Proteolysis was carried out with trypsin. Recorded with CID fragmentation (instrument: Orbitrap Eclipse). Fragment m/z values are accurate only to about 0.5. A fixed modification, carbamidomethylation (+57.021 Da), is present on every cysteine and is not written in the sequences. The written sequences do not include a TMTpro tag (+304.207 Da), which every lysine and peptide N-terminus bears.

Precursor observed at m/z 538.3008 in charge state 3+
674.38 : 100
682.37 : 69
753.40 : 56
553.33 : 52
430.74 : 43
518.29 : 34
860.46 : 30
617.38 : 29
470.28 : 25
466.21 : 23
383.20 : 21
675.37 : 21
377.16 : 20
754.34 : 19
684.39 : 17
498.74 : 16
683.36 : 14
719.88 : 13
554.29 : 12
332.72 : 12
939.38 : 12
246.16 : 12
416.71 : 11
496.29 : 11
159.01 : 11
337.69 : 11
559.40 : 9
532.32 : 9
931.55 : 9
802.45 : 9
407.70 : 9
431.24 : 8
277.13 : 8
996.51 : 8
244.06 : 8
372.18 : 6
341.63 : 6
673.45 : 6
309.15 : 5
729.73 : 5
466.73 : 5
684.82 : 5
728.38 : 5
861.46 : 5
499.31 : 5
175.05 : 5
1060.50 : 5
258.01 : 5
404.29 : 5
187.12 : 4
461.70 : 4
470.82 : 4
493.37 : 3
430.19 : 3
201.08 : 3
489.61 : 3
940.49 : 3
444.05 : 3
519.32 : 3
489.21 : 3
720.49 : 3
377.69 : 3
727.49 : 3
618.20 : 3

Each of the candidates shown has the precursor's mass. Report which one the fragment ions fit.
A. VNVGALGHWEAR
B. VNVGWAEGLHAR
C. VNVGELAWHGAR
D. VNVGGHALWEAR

The answer is B.

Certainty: 0.99
Assigned peaks: 159.01 [imm. W], 175.05 [y1], 246.16 [y2], 277.13 [y5++], 337.69 [b4++], 341.63 [y6++], 377.16 [y7++], 383.20 [y3], 404.29 [b1], 430.74 [b5++], 466.21 [b6++], 470.28 [y8++], 496.29 [y4], 498.74 [y9++], 518.29 [b2], 519.32 [b2 isotope], 532.32 [prec-H2O+++], 553.33 [y5], 554.29 [y5 isotope], 559.40 [b8++], 617.38 [b3], 618.20 [b3 isotope], 674.38 [b4], 675.37 [b4 isotope], 682.37 [y6], 683.36 [y6 isotope], 684.39 [b10++], 719.88 [b11++], 753.40 [y7], 754.34 [y7 isotope], 860.46 [b5], 861.46 [b5 isotope], 931.55 [b6], 939.38 [y8], 940.49 [y8 isotope], 996.51 [y9], 1060.50 [b7]